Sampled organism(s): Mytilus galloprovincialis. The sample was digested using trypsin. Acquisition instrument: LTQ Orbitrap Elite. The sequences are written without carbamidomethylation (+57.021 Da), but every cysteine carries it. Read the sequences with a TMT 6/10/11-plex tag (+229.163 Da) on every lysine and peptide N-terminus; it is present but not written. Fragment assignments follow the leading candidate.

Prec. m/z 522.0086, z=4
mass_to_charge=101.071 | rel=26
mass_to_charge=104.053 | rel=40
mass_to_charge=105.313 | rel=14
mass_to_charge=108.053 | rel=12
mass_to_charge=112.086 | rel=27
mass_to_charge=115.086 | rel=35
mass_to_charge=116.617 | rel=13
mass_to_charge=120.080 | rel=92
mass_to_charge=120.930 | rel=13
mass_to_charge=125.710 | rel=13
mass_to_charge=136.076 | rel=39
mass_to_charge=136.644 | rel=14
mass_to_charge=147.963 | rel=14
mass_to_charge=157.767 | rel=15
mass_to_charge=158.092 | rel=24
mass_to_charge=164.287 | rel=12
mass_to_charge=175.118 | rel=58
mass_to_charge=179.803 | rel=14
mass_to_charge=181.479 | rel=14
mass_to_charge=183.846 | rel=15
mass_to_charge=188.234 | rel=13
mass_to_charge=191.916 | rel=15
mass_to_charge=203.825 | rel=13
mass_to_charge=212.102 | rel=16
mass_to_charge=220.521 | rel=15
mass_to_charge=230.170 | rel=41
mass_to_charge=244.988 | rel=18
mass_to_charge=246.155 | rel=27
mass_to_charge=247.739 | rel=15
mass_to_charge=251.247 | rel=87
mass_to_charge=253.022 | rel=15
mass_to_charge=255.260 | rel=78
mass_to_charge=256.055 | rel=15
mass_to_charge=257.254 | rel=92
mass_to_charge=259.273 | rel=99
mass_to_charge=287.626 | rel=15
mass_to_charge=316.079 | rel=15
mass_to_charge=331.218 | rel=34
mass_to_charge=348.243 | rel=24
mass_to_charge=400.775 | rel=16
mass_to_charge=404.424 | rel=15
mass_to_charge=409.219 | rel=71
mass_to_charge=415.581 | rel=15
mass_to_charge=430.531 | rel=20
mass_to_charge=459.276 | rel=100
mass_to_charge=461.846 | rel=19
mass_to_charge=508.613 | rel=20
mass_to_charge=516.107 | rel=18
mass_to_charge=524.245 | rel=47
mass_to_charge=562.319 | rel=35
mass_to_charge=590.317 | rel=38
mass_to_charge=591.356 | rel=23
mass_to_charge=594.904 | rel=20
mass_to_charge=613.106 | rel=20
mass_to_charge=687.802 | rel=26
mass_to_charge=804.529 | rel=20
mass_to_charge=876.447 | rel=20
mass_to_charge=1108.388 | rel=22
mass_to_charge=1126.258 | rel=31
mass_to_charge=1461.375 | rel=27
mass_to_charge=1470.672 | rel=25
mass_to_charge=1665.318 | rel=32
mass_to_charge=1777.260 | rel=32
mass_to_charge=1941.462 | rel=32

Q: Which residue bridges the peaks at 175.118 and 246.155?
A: The peaks are 71.037 apart, matching alanine (A) with residue mass 71.037.

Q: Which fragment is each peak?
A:
y1 +R: 175.118
y2 +A: 246.155
y3 +Y: 409.219
y4 +D: 524.245
b1 +T: 331.218
b2 +Q: 459.276
b3 +M: 590.317
y1-NH3: 158.092
a3: 562.319
immonium Q: 101.071
immonium M: 104.053
immonium R-NH3: 112.086
immonium F: 120.080
immonium Y: 136.076
cleaved tag: 230.170

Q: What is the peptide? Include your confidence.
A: TQMFRPDQGDRDYAR
Confidence: 99%
Also possible: none close

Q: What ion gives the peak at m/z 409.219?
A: Assignment for m/z 409.219: y3, i.e. the last 3 residues (YAR), charge 1+.

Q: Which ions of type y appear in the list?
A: y1, y2, y3 and y4.

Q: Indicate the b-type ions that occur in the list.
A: b1, b2 and b3.